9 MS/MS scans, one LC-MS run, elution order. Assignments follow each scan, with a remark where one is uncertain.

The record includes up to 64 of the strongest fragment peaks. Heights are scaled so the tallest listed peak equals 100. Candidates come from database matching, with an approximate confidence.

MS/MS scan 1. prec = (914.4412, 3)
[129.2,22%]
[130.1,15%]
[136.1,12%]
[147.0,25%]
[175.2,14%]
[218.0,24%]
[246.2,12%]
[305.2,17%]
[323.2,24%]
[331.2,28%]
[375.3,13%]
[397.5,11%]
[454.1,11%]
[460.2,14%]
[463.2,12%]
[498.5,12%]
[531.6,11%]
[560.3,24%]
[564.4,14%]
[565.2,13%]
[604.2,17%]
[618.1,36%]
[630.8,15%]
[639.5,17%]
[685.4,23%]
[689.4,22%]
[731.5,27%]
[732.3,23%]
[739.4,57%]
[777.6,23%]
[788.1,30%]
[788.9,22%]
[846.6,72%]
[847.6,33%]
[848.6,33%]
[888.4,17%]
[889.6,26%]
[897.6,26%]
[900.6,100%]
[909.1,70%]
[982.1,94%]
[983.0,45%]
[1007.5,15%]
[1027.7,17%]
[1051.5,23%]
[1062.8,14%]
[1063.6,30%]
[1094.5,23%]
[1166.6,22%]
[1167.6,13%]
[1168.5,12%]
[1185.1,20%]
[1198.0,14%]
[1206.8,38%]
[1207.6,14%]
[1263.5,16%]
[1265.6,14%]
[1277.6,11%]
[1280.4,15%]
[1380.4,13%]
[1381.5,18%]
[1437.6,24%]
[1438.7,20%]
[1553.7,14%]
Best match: RK(+42.01)AEEHISSSHGDVDYAQASAELAK
Confidence in the match: 85%
Monoisotopic mass: 2740.3052 Da
Annotation:
[129.2,22%] ?
[130.1,15%] ?
[136.1,12%] Y immonium
[147.0,25%] y1
[175.2,14%] ?
[218.0,24%] y2
[246.2,12%] ?
[305.2,17%] ?
[323.2,24%] ?
[331.2,28%] y3
[375.3,13%] ?
[397.5,11%] ?
[454.1,11%] ?
[460.2,14%] y4
[463.2,12%] ?
[498.5,12%] ?
[531.6,11%] ?
[560.3,24%] ?
[564.4,14%] b15^3+
[565.2,13%] ?
[604.2,17%] ?
[618.1,36%] y6
[630.8,15%] ?
[639.5,17%] ?
[685.4,23%] ?
[689.4,22%] y7
[731.5,27%] ?
[732.3,23%] ?
[739.4,57%] ?
[777.6,23%] ?
[788.1,30%] y15^2+ or b14^2+
[788.9,22%] ?
[846.6,72%] ?
[847.6,33%] ?
[848.6,33%] ?
[888.4,17%] y9
[889.6,26%] ?
[897.6,26%] ?
[900.6,100%] ?
[909.1,70%] ?
[982.1,94%] ?
[983.0,45%] ?
[1007.5,15%] ?
[1027.7,17%] ?
[1051.5,23%] y10
[1062.8,14%] b19^2+
[1063.6,30%] ?
[1094.5,23%] ?
[1166.6,22%] y11
[1167.6,13%] ?
[1168.5,12%] ?
[1185.1,20%] ?
[1198.0,14%] ?
[1206.8,38%] ?
[1207.6,14%] ?
[1263.5,16%] ?
[1265.6,14%] y12
[1277.6,11%] ?
[1280.4,15%] ?
[1380.4,13%] ?
[1381.5,18%] ?
[1437.6,24%] y14
[1438.7,20%] y14 13C
[1553.7,14%] ?

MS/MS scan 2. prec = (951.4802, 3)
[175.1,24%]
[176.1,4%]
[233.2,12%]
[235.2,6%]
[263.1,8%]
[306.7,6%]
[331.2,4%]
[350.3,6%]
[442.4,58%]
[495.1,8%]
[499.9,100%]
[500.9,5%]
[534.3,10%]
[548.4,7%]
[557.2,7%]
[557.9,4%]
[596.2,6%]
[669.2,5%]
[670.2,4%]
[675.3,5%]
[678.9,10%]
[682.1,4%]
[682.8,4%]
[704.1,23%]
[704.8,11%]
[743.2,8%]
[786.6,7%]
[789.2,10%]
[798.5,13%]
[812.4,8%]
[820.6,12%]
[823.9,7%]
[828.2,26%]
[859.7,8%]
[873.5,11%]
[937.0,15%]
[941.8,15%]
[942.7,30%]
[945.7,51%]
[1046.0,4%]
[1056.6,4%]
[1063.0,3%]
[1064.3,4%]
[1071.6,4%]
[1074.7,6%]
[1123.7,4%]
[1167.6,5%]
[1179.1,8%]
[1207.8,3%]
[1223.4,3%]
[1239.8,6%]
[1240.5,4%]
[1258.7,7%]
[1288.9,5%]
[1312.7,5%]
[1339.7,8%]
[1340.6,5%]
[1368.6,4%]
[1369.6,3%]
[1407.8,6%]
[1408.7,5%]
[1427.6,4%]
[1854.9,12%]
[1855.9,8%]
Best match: ASTPAQRQQASLEEQNN(+0.98)DALSPAIRR
Confidence in the match: 70%
Other possibilities: ASTPAQ(+0.98)RQQASLEEQNNDALSPAIRR (confidence 5%)
These differ only in where the modification sits.
Annotation (best match):
[175.1,24%] y1
[176.1,4%] ?
[233.2,12%] ?
[235.2,6%] ?
[263.1,8%] ?
[306.7,6%] y5^2+
[331.2,4%] y2
[350.3,6%] y6^2+
[442.4,58%] y8^2+
[495.1,8%] ?
[499.9,100%] y9^2+
[500.9,5%] ?
[534.3,10%] ?
[548.4,7%] ?
[557.2,7%] ?
[557.9,4%] ?
[596.2,6%] ?
[669.2,5%] ?
[670.2,4%] ?
[675.3,5%] ?
[678.9,10%] ?
[682.1,4%] ?
[682.8,4%] ?
[704.1,23%] ?
[704.8,11%] ?
[743.2,8%] y13^2+
[786.6,7%] ?
[789.2,10%] ?
[798.5,13%] y14-H2O^2+
[812.4,8%] y7
[820.6,12%] ?
[823.9,7%] ?
[828.2,26%] ?
[859.7,8%] ?
[873.5,11%] ?
[937.0,15%] ?
[941.8,15%] ?
[942.7,30%] y17^2+
[945.7,51%] p-H2O^3+
[1046.0,4%] ?
[1056.6,4%] ?
[1063.0,3%] ?
[1064.3,4%] ?
[1071.6,4%] ?
[1074.7,6%] ?
[1123.7,4%] ?
[1167.6,5%] ?
[1179.1,8%] ?
[1207.8,3%] ?
[1223.4,3%] ?
[1239.8,6%] ?
[1240.5,4%] ?
[1258.7,7%] ?
[1288.9,5%] ?
[1312.7,5%] ?
[1339.7,8%] b25^2+
[1340.6,5%] ?
[1368.6,4%] b13
[1369.6,3%] b13 13C
[1407.8,6%] ?
[1408.7,5%] ?
[1427.6,4%] ?
[1854.9,12%] b17
[1855.9,8%] b17 13C

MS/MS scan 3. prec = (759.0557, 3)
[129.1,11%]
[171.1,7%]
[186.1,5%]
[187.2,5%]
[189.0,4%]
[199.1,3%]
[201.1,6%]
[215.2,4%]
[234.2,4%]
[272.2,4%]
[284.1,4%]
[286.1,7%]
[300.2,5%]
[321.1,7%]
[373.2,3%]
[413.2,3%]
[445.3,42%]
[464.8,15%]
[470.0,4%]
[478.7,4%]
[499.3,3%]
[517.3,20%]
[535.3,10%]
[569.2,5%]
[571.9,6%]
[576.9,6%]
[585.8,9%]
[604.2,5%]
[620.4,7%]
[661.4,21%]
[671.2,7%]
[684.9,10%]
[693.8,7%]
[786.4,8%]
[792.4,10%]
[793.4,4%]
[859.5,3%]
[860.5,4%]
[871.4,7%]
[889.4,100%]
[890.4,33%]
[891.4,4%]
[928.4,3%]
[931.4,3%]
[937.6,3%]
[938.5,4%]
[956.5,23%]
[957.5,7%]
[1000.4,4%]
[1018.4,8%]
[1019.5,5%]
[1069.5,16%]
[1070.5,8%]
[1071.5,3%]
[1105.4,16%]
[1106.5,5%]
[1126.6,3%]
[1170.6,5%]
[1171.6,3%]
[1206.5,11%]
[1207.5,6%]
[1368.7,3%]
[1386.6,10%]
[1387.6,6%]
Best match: none found

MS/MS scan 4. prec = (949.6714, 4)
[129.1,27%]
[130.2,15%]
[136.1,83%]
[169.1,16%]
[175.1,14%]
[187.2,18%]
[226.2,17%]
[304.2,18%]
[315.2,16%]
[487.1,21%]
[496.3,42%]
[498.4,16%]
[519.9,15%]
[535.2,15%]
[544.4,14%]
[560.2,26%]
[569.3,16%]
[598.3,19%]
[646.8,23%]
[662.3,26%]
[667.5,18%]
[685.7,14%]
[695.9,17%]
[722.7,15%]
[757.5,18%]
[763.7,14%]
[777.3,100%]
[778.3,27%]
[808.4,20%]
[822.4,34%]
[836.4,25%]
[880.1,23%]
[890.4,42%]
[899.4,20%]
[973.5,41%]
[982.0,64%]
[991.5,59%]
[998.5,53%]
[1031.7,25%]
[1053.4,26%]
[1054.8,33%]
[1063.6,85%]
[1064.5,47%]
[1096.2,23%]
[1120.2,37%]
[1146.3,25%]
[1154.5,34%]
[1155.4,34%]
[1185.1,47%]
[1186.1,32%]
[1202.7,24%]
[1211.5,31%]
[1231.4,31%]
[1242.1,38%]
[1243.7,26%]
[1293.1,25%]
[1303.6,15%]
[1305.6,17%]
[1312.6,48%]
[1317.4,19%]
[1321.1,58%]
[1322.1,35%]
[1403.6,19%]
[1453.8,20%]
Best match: REAYAADITYGTNNEYGFDYLRDNM(+15.99)AFSPEER isolated at M+1
Confidence in the match: 80%
Other possibilities: REAYAADITYGTN(+0.98)NEYGFDYLRDNM(+15.99)AFSPEER (confidence 5%)
Deamidation and a 13C precursor both add about 1 Da.
Annotation (best match):
[129.1,27%] a1
[130.2,15%] ?
[136.1,83%] Y immonium
[169.1,16%] ?
[175.1,14%] y1
[187.2,18%] ?
[226.2,17%] ?
[304.2,18%] y2
[315.2,16%] ?
[487.1,21%] ?
[496.3,42%] b9^2+
[498.4,16%] ?
[519.9,15%] ?
[535.2,15%] ?
[544.4,14%] ?
[560.2,26%] ?
[569.3,16%] ?
[598.3,19%] ?
[646.8,23%] ?
[662.3,26%] b6
[667.5,18%] ?
[685.7,14%] ?
[695.9,17%] ?
[722.7,15%] ?
[757.5,18%] ?
[763.7,14%] ?
[777.3,100%] b7
[778.3,27%] b7 13C
[808.4,20%] ?
[822.4,34%] y13^2+
[836.4,25%] ?
[880.1,23%] y14^2+
[890.4,42%] b8
[899.4,20%] ?
[973.5,41%] b9-H2O
[982.0,64%] y16^2+
[991.5,59%] b9
[998.5,53%] ?
[1031.7,25%] ?
[1053.4,26%] ?
[1054.8,33%] ?
[1063.6,85%] y17^2+
[1064.5,47%] ?
[1096.2,23%] ?
[1120.2,37%] ?
[1146.3,25%] ?
[1154.5,34%] b10
[1155.4,34%] ?
[1185.1,47%] y19^2+
[1186.1,32%] ?
[1202.7,24%] ?
[1211.5,31%] b11 or y10
[1231.4,31%] ?
[1242.1,38%] y20^2+
[1243.7,26%] ?
[1293.1,25%] ?
[1303.6,15%] ?
[1305.6,17%] ?
[1312.6,48%] b12
[1317.4,19%] ?
[1321.1,58%] y22^2+
[1322.1,35%] ?
[1403.6,19%] ?
[1453.8,20%] ?

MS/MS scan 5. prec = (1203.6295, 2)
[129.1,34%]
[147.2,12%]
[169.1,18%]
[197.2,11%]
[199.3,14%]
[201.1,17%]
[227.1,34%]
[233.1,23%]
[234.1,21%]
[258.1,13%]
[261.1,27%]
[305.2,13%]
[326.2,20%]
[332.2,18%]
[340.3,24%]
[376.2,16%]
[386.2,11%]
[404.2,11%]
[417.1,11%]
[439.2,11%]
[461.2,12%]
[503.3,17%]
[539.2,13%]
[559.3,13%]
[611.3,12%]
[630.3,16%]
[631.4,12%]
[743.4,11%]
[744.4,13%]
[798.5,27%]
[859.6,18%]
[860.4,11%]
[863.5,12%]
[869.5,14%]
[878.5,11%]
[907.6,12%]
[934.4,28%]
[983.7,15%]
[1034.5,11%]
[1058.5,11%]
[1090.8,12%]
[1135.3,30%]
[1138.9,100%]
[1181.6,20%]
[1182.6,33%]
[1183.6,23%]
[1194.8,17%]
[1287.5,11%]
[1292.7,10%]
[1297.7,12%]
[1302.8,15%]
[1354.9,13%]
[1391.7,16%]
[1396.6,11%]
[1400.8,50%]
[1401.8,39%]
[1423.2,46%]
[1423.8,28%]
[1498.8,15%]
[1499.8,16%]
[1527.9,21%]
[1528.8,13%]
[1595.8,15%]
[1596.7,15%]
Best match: ILIIGSVN(+0.98)GDRMPVAGMAAYAASK
Confidence in the match: 85%
Monoisotopic mass: 2405.2447 Da; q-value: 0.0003
Annotation:
[129.1,34%] y1-H2O
[147.2,12%] y1
[169.1,18%] ?
[197.2,11%] ?
[199.3,14%] a2
[201.1,17%] ?
[227.1,34%] b2
[233.1,23%] ?
[234.1,21%] ?
[258.1,13%] ?
[261.1,27%] ?
[305.2,13%] y3
[326.2,20%] ?
[332.2,18%] ?
[340.3,24%] b3
[376.2,16%] y4
[386.2,11%] ?
[404.2,11%] ?
[417.1,11%] ?
[439.2,11%] ?
[461.2,12%] ?
[503.3,17%] ?
[539.2,13%] y5
[559.3,13%] ?
[611.3,12%] ?
[630.3,16%] ?
[631.4,12%] ?
[743.4,11%] ?
[744.4,13%] ?
[798.5,27%] y16^2+
[859.6,18%] ?
[860.4,11%] ?
[863.5,12%] ?
[869.5,14%] y9
[878.5,11%] ?
[907.6,12%] ?
[934.4,28%] ?
[983.7,15%] b10
[1034.5,11%] ?
[1058.5,11%] ?
[1090.8,12%] y22^2+
[1135.3,30%] ?
[1138.9,100%] ?
[1181.6,20%] ?
[1182.6,33%] ?
[1183.6,23%] ?
[1194.8,17%] p-H2O^2+
[1287.5,11%] ?
[1292.7,10%] ?
[1297.7,12%] ?
[1302.8,15%] ?
[1354.9,13%] ?
[1391.7,16%] ?
[1396.6,11%] ?
[1400.8,50%] ?
[1401.8,39%] ?
[1423.2,46%] ?
[1423.8,28%] y14
[1498.8,15%] ?
[1499.8,16%] ?
[1527.9,21%] ?
[1528.8,13%] ?
[1595.8,15%] y16
[1596.7,15%] y16 13C

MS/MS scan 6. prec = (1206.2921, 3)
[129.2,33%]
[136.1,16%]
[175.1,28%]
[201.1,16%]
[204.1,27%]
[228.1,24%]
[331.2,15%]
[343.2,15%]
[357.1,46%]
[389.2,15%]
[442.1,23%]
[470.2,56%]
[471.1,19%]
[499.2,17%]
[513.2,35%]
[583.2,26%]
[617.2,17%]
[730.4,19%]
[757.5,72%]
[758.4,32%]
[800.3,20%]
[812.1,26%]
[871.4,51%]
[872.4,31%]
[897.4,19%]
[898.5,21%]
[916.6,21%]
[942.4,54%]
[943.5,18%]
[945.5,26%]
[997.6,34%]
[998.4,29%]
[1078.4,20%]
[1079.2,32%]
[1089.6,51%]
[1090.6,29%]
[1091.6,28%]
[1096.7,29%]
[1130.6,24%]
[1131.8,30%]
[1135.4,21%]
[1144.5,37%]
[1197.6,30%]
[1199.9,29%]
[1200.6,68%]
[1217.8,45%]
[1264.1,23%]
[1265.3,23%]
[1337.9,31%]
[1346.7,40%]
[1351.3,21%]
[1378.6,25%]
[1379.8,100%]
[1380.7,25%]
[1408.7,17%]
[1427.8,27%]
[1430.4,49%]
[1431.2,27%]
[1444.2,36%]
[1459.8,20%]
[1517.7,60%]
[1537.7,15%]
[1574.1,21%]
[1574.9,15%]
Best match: not identified

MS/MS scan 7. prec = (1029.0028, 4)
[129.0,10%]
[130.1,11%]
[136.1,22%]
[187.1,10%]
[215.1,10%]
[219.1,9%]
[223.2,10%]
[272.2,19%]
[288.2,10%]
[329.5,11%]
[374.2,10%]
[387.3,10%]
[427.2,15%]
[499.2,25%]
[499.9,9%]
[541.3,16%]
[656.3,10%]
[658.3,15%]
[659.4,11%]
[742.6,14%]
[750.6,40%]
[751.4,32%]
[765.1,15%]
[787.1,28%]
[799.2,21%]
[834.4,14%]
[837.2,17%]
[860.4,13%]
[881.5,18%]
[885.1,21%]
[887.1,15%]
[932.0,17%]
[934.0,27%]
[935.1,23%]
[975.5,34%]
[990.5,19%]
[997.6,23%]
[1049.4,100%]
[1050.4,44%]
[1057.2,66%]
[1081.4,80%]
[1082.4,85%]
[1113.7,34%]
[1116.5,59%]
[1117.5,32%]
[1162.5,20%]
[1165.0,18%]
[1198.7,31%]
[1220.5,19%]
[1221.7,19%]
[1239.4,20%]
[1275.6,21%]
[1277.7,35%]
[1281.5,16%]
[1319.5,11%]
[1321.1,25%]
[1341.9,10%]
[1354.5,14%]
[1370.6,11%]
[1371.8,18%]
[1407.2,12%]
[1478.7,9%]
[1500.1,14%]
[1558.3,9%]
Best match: GLIGFRSEFMTMTSGTGLLYSTFSHYDDVRPGEVGQR isolated at M+1
Confidence in the match: 90%
Monoisotopic mass: 4110.9568 Da; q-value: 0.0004
Annotation:
[129.0,10%] ?
[130.1,11%] ?
[136.1,22%] Y immonium
[187.1,10%] ?
[215.1,10%] ?
[219.1,9%] ?
[223.2,10%] ?
[272.2,19%] ?
[288.2,10%] ?
[329.5,11%] ?
[374.2,10%] ?
[387.3,10%] ?
[427.2,15%] ?
[499.2,25%] y9^2+
[499.9,9%] ?
[541.3,16%] ?
[656.3,10%] ?
[658.3,15%] ?
[659.4,11%] ?
[742.6,14%] y7
[750.6,40%] ?
[751.4,32%] ?
[765.1,15%] ?
[787.1,28%] ?
[799.2,21%] ?
[834.4,14%] ?
[837.2,17%] ?
[860.4,13%] b8
[881.5,18%] ?
[885.1,21%] ?
[887.1,15%] ?
[932.0,17%] y16^2+
[934.0,27%] ?
[935.1,23%] ?
[975.5,34%] y17^2+
[990.5,19%] b9-NH3
[997.6,23%] y9
[1049.4,100%] ?
[1050.4,44%] ?
[1057.2,66%] y18^2+
[1081.4,80%] ?
[1082.4,85%] b20^2+
[1113.7,34%] y19^2+
[1116.5,59%] b21-H2O^2+
[1117.5,32%] ?
[1162.5,20%] ?
[1165.0,18%] ?
[1198.7,31%] y21^2+
[1220.5,19%] ?
[1221.7,19%] b11-H2O
[1239.4,20%] b11
[1275.6,21%] ?
[1277.7,35%] y23^2+
[1281.5,16%] ?
[1319.5,11%] ?
[1321.1,25%] y24^2+
[1341.9,10%] ?
[1354.5,14%] ?
[1370.6,11%] b12
[1371.8,18%] y25^2+
[1407.2,12%] ?
[1478.7,9%] ?
[1500.1,14%] ?
[1558.3,9%] b28^2+

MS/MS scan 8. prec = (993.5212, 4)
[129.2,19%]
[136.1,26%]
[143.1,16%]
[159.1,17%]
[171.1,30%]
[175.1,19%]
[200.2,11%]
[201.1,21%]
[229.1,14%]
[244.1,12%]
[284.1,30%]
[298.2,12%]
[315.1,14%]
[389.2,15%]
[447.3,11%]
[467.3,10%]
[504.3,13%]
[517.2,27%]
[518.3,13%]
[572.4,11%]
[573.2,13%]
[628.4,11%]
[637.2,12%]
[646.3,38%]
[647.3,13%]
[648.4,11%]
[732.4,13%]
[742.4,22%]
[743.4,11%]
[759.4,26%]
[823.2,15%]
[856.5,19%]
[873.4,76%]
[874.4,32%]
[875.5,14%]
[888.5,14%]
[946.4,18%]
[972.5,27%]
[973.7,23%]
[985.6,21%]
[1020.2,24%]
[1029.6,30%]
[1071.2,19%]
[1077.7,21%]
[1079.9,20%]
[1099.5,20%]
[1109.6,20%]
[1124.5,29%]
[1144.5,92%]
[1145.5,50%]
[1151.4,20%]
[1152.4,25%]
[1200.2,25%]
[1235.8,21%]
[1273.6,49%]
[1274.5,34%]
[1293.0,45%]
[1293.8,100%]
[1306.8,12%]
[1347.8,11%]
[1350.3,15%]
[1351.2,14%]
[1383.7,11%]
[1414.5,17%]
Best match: VALYGIDYLMKDKLAQFTSLQADLEN(+0.98)GVNLEQTIR
Confidence in the match: 90%
Other possibilities: VALYGIDYLMKDKLAQFTSLQADLENGVNLEQTIR isolated at M+1 (confidence 5%)
Monoisotopic mass: 3970.0398 Da
Annotation (best match):
[129.2,19%] ?
[136.1,26%] Y immonium
[143.1,16%] a2
[159.1,17%] ?
[171.1,30%] b2
[175.1,19%] y1
[200.2,11%] ?
[201.1,21%] ?
[229.1,14%] ?
[244.1,12%] ?
[284.1,30%] b3
[298.2,12%] ?
[315.1,14%] ?
[389.2,15%] y3
[447.3,11%] b4
[467.3,10%] ?
[504.3,13%] b5
[517.2,27%] y4
[518.3,13%] ?
[572.4,11%] ?
[573.2,13%] ?
[628.4,11%] ?
[637.2,12%] ?
[646.3,38%] y5
[647.3,13%] y5 13C
[648.4,11%] ?
[732.4,13%] b7
[742.4,22%] y6-NH3
[743.4,11%] y6-NH3 13C
[759.4,26%] y6
[823.2,15%] ?
[856.5,19%] ?
[873.4,76%] y7
[874.4,32%] y7 13C
[875.5,14%] ?
[888.5,14%] ?
[946.4,18%] ?
[972.5,27%] y8
[973.7,23%] ?
[985.6,21%] b17^2+
[1020.2,24%] ?
[1029.6,30%] y9
[1071.2,19%] ?
[1077.7,21%] ?
[1079.9,20%] ?
[1099.5,20%] ?
[1109.6,20%] ?
[1124.5,29%] ?
[1144.5,92%] y10
[1145.5,50%] y10 13C
[1151.4,20%] ?
[1152.4,25%] b31^3+
[1200.2,25%] b21^2+
[1235.8,21%] b22^2+
[1273.6,49%] y11
[1274.5,34%] y11 13C
[1293.0,45%] b23^2+
[1293.8,100%] ?
[1306.8,12%] ?
[1347.8,11%] ?
[1350.3,15%] ?
[1351.2,14%] ?
[1383.7,11%] ?
[1414.5,17%] b25^2+

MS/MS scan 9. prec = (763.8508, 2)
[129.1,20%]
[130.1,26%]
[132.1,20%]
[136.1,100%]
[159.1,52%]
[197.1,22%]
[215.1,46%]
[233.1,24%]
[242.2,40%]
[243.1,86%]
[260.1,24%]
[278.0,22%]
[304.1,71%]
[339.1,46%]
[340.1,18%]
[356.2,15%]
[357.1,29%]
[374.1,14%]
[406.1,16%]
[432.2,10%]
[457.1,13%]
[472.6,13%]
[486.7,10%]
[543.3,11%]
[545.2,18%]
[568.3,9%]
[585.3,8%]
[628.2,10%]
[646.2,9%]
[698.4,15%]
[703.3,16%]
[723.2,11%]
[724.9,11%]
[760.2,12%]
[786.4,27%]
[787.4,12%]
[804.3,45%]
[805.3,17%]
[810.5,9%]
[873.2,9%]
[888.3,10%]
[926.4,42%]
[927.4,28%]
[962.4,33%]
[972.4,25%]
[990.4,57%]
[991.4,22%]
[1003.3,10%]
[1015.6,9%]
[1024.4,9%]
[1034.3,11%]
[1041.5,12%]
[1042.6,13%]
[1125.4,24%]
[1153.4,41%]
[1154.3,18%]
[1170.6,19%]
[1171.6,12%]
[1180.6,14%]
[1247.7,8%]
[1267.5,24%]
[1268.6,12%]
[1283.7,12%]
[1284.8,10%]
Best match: ELMYWN(+0.98)LDNTAR
Confidence in the match: 35%
Other possibilities: ELMYWNLDN(+0.98)TAR (confidence 25%)
These differ only in where the modification sits.
Annotation (best match):
[129.1,20%] ?
[130.1,26%] ?
[132.1,20%] ?
[136.1,100%] Y immonium
[159.1,52%] W immonium
[197.1,22%] ?
[215.1,46%] a2
[233.1,24%] ?
[242.2,40%] ?
[243.1,86%] b2
[260.1,24%] ?
[278.0,22%] ?
[304.1,71%] ?
[339.1,46%] ?
[340.1,18%] ?
[356.2,15%] b3-H2O
[357.1,29%] ?
[374.1,14%] b3
[406.1,16%] ?
[432.2,10%] ?
[457.1,13%] ?
[472.6,13%] ?
[486.7,10%] ?
[543.3,11%] ?
[545.2,18%] ?
[568.3,9%] ?
[585.3,8%] ?
[628.2,10%] ?
[646.2,9%] ?
[698.4,15%] ?
[703.3,16%] ?
[723.2,11%] b5
[724.9,11%] ?
[760.2,12%] ?
[786.4,27%] y7-H2O
[787.4,12%] y7-H2O 13C
[804.3,45%] y7
[805.3,17%] y7 13C
[810.5,9%] ?
[873.2,9%] ?
[888.3,10%] ?
[926.4,42%] ?
[927.4,28%] ?
[962.4,33%] ?
[972.4,25%] y8-H2O
[990.4,57%] y8
[991.4,22%] y8 13C
[1003.3,10%] ?
[1015.6,9%] ?
[1024.4,9%] ?
[1034.3,11%] ?
[1041.5,12%] ?
[1042.6,13%] ?
[1125.4,24%] ?
[1153.4,41%] y9
[1154.3,18%] y9 13C
[1170.6,19%] ?
[1171.6,12%] ?
[1180.6,14%] ?
[1247.7,8%] ?
[1267.5,24%] y10-NH3
[1268.6,12%] y10-NH3 13C
[1283.7,12%] ?
[1284.8,10%] ?

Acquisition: The protease here was trypsin. Instrument: Orbitrap Fusion (fragmentation by HCD). MS2 resolution: low (0.5 m/z tolerance).